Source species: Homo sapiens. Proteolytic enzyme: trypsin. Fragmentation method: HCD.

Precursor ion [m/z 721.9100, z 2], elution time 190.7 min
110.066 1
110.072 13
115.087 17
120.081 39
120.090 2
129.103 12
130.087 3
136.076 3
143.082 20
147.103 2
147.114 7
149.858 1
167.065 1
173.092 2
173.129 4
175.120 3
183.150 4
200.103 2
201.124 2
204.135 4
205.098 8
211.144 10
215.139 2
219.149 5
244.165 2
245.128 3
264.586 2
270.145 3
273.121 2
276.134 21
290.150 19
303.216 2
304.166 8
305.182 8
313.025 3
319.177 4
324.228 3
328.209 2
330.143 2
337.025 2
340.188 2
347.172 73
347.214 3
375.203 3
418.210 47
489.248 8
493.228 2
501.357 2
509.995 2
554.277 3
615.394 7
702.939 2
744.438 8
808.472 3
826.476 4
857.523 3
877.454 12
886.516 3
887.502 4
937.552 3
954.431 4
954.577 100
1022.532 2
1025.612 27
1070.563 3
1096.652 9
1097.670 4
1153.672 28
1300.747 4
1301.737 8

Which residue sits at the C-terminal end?
K = lysine.

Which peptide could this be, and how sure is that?
[+43.0058]-VFGAAPLENVVRK
Est. probability: 0.99

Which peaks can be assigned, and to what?
- 115.087: a1
- 120.081: imm F
- 129.103: y1-18
- 130.087: y1-17
- 143.082: b1
- 147.114: y1
- 183.150: PL-28 internal
- 200.103: GAA internal
- 205.098: FG internal
- 211.144: PL internal
- 276.134: FGA internal
- 290.150: b2
- 303.216: y2
- 319.177: a3
- 340.188: PLE internal
- 347.172: b3
- 418.210: b4
- 489.248: b5
- 501.357: y4
- 615.394: y5
- 744.438: y6
- 857.523: y7
- 937.552: y8-17
- 954.577: y8
- 1025.612: y9
- 1096.652: y10
- 1153.672: y11
- 1300.747: y12